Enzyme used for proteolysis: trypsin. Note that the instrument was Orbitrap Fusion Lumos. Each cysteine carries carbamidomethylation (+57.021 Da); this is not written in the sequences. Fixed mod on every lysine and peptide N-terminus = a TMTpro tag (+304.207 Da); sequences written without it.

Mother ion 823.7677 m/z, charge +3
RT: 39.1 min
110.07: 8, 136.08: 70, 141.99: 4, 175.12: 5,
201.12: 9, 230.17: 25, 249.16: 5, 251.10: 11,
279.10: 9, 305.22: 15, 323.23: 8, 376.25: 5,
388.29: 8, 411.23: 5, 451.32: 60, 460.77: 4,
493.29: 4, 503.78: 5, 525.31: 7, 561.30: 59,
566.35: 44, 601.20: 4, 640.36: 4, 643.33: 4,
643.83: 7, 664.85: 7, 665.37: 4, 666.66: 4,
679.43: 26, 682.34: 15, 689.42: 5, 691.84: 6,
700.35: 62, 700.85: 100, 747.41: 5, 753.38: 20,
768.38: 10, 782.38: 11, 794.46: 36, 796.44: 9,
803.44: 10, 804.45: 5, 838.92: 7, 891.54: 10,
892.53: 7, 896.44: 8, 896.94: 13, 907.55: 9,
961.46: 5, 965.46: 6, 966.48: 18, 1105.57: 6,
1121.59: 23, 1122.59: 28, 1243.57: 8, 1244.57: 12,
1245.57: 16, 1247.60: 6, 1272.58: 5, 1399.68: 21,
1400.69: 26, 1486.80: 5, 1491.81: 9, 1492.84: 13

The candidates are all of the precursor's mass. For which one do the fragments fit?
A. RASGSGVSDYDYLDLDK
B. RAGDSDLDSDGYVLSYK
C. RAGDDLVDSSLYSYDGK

A, sequence RASGSGVSDYDYLDLDK. The b and y ions that match come to 10 for A, 1 for B and 1 for C.

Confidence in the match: 0.99
Peak identities: 136.08 [Imm-Y] | 251.10 [int(DY-28)] | 279.10 [int(DY)] | 305.22 [whole tag] | 451.32 [y_1] | 503.78 [b_8^2+] | 561.30 [b_9^2+] | 566.35 [y_2] | 679.43 [y_3] | 691.84 [b_11-17^2+] | 700.35 [b_11^2+] | 700.85 [b_11^2+ M+1] | 794.46 [y_4] | 803.44 [b_6-17] | 907.55 [y_5] | 1121.59 [b_9] | 1122.59 [b_9 M+1] | 1399.68 [b_11] | 1400.69 [b_11 M+1]